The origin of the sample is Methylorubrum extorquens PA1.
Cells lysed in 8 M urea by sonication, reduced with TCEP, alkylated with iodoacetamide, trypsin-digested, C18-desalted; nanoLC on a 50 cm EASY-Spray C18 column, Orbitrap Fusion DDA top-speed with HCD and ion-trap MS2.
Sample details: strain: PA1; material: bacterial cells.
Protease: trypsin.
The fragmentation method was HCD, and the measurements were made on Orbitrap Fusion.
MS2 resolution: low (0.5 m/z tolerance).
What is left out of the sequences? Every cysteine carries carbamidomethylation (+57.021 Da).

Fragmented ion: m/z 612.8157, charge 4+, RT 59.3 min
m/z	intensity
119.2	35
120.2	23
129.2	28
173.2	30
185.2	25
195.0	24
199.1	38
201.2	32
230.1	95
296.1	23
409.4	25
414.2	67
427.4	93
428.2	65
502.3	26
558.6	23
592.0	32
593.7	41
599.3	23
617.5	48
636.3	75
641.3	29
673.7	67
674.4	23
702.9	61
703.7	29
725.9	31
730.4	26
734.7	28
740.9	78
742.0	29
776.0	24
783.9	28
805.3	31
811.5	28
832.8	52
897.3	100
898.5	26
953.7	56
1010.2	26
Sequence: TQLSLIEDSDRPEHPLDVVER (confidence 99%)
PTMs: none
Chemical formula: C104H170N30O38
Theoretical neutral mass: 2447.2292 Da
Precursor error: +1.8 ppm
Share of listed intensity explained: 46%
Bond coverage: 10 of 20
Protein match: YbjN domain-containing protein (BK022_25395, A0A1S1P0L9)
Residues: 2-22
Organism: Methylorubrum extorquens
Measured neutral mass: 2447.234 Da
Stretches of unproven order: T1-Q2, D8-H14, V18-R21
Annotated peaks: 502.3 y4, 617.5 y5, 730.4 y6, 414.2 y7^2, 832.8 y14^2, 897.3 y15^2, 953.7 y16^2, 636.3 y16^3, 1010.2 y17^2, 702.9 y18^3, 230.1 b2, 811.5 b14^2, 599.3 y5-H2O, 673.7 y11^2 or y17^3